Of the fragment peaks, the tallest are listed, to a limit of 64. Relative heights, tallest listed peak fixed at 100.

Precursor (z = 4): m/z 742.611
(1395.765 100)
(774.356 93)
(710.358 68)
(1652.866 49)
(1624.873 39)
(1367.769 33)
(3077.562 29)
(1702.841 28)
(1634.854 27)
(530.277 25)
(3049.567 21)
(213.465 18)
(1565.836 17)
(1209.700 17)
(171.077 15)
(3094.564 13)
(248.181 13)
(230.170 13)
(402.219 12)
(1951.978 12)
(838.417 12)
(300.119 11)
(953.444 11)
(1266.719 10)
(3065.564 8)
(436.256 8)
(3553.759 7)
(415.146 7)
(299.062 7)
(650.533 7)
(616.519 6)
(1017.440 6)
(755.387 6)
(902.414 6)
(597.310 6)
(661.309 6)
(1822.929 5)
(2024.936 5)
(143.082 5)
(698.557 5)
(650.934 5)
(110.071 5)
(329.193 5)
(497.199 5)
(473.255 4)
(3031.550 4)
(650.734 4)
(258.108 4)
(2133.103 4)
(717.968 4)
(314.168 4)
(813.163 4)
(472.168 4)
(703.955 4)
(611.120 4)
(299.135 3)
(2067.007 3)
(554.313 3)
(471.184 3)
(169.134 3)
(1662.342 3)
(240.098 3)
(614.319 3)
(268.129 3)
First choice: (+229.16)-GDAGPAGPK(+229.16)GEP(+15.99)GSP(+15.99)GENGAP(+15.99)GQM(+15.99)GPR 70%
Neutral mass: 2966.415 Da
Peaks accounted for:
P(+15.99)G-CO internal	143.082
P(+15.99)G internal	171.077
cleaved tag	230.170
P(+15.99)GS-H2O internal	240.098
P(+15.99)GS internal	258.108
P(+15.99)GQ internal	299.135
GEP(+15.99) internal	300.119
y3+	329.193
b2+	402.219
P(+15.99)GENG internal	471.184
b3+	473.255
b4+	530.277
y6-CH4SO+	597.310
y6+	661.309
y7-CH4SO+	710.358
b7+	755.387
y7+	774.356
y9-CH4SO+	838.417
y9+	902.414
b9+	1209.700
b10+	1266.719
a11+	1367.769
b11+	1395.765
b13+	1565.836
a14+	1624.873
b14-H2O+	1634.854
b14+	1652.866
b16+	1822.929
b17+	1951.978

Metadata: The sample was obtained from Homo sapiens. The sample: material: esophageal biopsy; multiplexed: Barrett's esophagus, paired adjacent normal and non-Barrett's control biopsies. The protease used was trypsin. MS instrument: Q Exactive HF-X. Note that fragments of known charge are reported as if singly charged.